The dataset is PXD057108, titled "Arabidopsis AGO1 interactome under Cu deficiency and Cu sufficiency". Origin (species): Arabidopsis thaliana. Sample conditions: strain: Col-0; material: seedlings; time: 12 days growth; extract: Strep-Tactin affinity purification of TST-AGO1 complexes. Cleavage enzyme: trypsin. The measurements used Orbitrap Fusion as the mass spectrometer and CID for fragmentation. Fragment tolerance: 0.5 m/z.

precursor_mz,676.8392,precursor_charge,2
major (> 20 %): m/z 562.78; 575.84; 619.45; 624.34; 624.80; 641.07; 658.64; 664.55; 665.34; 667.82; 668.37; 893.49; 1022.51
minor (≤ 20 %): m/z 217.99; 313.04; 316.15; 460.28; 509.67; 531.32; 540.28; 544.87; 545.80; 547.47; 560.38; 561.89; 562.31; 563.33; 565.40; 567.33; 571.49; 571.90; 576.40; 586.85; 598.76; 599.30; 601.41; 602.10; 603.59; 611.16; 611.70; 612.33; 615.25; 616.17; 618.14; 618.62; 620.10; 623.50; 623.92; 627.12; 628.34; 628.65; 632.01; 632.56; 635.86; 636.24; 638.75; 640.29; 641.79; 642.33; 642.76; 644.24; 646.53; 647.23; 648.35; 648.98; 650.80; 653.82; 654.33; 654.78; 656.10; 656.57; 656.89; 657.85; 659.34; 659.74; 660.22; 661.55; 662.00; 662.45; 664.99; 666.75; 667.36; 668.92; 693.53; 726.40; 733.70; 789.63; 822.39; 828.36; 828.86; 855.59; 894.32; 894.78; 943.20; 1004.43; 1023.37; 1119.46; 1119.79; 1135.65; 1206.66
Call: DSKEAEQFTVAK
ID confidence: 99%
Mods: none | Chemical formula: C58H93N15O22 | Calculated mass: 1351.6620 Da | Matched intensity: 26% | Bond coverage: 9 of 11 | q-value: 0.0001 | Measured neutral mass: 1351.664 Da | Residues the ladder does not order: F8-V10
Labelled peaks: 460.28: b4; 531.32: b5; 565.40: y5; 575.84: y10(2+); 619.45: y11(2+); 642.33: b6-18; 667.82: precursor-18(2+); 693.53: y6; 822.39: y7; 893.49: y8; 894.32: y8 13C; 1004.43: y9-18; 1022.51: y9; 1023.37: y9 13C; 1135.65: b10; 1206.66: b11